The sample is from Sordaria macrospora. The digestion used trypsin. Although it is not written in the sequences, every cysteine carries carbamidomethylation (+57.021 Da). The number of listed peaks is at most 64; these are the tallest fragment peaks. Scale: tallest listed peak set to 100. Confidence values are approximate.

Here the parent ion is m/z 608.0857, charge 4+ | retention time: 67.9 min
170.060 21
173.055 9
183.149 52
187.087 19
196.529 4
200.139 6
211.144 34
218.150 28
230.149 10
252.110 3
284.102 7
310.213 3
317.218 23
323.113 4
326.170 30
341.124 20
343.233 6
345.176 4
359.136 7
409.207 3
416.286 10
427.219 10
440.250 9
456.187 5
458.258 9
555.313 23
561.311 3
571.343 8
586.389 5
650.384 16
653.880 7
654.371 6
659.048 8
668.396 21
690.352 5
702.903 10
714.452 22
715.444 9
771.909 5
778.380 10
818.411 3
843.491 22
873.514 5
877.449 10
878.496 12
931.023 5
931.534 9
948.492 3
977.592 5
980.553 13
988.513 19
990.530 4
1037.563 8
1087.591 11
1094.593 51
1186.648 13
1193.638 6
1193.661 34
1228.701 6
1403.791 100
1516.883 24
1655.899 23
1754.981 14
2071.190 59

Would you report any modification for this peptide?
None to report.

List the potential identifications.
GDWPLDTKLPLVGGHEGAGIVVAK
Certainty: 0.99
Competing matches: none in contention

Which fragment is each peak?
m/z 173.055: b2
m/z 183.149: internal-PL-CO
m/z 200.139: y2-H2O
m/z 211.144: internal-PL
m/z 218.150: y2
m/z 230.149: internal-TK
m/z 252.110: internal-GGH
m/z 310.213: internal-PLV
m/z 317.218: y3
m/z 326.170: internal-PLD
m/z 341.124: b3-H2O
m/z 343.233: internal-TKL
m/z 345.176: internal-DTK
m/z 359.136: b3
m/z 416.286: y4
m/z 427.219: internal-PLDT
m/z 456.187: b4
m/z 458.258: internal-LDTK
m/z 555.313: internal-PLDTK
m/z 561.311: internal-PLVGGH
m/z 586.389: y6
m/z 653.880: y14^2+
m/z 668.396: internal-PLDTKL
m/z 714.452: y8
m/z 843.491: y9
m/z 873.514: y18^2+
m/z 931.023: y19^2+
m/z 980.553: y10
m/z 1037.563: y11
m/z 1094.593: y12
m/z 1186.648: y23^2+
m/z 1193.661: y13
m/z 1403.791: y15
m/z 1516.883: y16
m/z 2071.190: y21